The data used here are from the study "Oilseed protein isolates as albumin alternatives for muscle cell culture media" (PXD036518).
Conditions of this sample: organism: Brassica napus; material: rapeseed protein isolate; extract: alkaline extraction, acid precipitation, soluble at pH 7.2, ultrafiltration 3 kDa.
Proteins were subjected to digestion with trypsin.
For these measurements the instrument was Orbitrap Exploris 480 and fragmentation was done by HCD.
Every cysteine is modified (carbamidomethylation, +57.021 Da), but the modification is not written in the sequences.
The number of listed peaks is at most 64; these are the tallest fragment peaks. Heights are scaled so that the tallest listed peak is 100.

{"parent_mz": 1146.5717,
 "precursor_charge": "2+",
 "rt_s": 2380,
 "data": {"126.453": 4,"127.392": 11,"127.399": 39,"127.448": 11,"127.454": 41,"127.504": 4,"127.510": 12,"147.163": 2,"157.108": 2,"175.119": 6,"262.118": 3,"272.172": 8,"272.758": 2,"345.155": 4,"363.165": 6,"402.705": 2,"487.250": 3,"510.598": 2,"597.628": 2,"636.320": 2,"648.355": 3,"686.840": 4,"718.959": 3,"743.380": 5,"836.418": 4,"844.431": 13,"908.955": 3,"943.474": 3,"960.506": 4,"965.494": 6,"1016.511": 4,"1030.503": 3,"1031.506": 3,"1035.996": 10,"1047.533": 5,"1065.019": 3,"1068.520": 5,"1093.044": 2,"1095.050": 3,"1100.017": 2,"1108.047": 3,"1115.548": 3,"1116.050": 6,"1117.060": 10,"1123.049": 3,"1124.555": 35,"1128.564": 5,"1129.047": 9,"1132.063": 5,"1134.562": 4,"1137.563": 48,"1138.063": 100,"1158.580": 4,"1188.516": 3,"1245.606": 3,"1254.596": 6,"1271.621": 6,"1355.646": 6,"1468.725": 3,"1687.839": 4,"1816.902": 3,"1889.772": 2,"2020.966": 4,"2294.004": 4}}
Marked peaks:
mz,ion
175.12,y1+
272.17,y2+
648.36,y5+
960.51,y9+
1047.53,y10+
1134.56,y11+
1271.62,y12+
636.32,y12++
686.84,y13++
743.38,y14++
1687.84,y16+
844.43,y16++
1816.90,y17+
908.96,y17++
965.49,y18++
262.12,b2+
363.17,b3+
1158.58,b10+
1245.61,b11+
2020.97,b19+
157.11,y1-H2O+
943.47,y9-NH3+
1030.50,y10-NH3+
1254.60,y12-NH3+
1355.65,y13-NH3+
345.16,b3-H2O+
1468.73,b14-H2O+
1137.56,parent-H2O++
1138.06,parent-NH3++
1031.51,y10-NH3+ M+1
Call: FNTIETTLTHSSGPASYGRPR
Confidence in the match: high, 99%
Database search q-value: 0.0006
Stretches of unproven order: F1-N2, G13-S16, Y17-R19